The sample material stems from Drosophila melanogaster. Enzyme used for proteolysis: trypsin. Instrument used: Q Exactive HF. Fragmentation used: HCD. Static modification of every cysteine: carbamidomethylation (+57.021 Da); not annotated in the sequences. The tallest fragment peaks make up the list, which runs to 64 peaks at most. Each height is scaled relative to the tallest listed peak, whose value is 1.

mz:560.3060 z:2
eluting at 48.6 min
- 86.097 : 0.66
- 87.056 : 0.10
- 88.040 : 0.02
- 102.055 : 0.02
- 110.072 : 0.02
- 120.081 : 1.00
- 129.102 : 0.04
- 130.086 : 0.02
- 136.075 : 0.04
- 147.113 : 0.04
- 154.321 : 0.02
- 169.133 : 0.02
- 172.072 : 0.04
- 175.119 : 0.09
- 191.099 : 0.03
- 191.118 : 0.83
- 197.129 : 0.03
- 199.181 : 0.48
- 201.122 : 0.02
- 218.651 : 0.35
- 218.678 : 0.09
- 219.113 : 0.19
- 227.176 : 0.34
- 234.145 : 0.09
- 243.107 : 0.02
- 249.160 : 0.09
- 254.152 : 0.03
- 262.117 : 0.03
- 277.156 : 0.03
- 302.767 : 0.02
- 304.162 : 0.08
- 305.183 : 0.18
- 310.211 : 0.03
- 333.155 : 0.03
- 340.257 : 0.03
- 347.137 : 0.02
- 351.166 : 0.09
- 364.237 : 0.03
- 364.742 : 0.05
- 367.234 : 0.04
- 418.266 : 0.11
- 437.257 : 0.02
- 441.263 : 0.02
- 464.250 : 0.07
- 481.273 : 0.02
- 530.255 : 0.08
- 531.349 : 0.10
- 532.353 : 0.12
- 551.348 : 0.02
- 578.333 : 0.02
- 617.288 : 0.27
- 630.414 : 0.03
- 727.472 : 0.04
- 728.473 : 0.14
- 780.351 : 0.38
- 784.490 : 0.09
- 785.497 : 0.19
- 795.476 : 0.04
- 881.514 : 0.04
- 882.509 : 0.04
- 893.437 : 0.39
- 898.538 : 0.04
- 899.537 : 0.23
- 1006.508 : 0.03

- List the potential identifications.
  LLLYSPEER
Match probability: 99%

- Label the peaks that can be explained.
  y1	175.119
y2	304.162
y4	530.255
y5	617.288
y6	780.351
y7	893.437
b2	227.176
b3	340.257
a2	199.181
imm(L/I)	86.097
imm(E)	102.055
imm(Y)	136.075
Probable second peptide in the scan: AFNGPVLIASK (2+), giving y1 147.113, b2 219.113, y2 234.145, y3 305.183, b3 333.155, y4 418.266, y5 531.349, y6 630.414, y7 727.472, y8 784.490, y9 898.538